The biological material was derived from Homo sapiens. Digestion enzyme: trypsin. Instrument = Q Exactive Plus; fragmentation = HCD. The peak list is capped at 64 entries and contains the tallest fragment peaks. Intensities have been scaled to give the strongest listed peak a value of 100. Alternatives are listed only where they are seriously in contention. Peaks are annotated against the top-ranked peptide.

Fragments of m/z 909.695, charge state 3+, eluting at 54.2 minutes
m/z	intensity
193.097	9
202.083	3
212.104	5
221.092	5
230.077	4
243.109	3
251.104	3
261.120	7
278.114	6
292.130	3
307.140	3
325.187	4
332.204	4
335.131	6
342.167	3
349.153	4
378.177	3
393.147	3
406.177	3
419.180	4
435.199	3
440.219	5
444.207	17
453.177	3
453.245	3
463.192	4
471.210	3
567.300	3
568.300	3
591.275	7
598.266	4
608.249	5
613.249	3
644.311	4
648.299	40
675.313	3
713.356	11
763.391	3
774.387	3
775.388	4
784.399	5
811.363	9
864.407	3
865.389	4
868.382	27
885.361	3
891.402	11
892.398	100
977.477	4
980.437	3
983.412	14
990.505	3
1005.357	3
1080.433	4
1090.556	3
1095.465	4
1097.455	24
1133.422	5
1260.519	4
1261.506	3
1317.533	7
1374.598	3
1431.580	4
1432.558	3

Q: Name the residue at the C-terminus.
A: R = arginine.

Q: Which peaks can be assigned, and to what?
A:
y4 444.207
y5 +F 591.275
y6 +G 648.299
y7 +Y 811.363
y8 +G 868.382
y9 +D 983.412
y10 +N 1097.455
y11 +Y 1260.519
y12 +G 1317.533
y13 +N 1431.580
b3 +GAY 292.130
b4 +G 349.153
b5 +G 406.177
b6 +G 463.192
b12 1133.422
y10-17 1080.433
b7-18 608.249
b10-18 885.361
a5 378.177
a6 435.199
internal YGG 278.114

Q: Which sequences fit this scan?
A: GAYGGGYGGYDDYNGYNDGYGFGSDR(+10) (secure, 99%)

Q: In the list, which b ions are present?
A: b3, b4, b5, b6 and b12.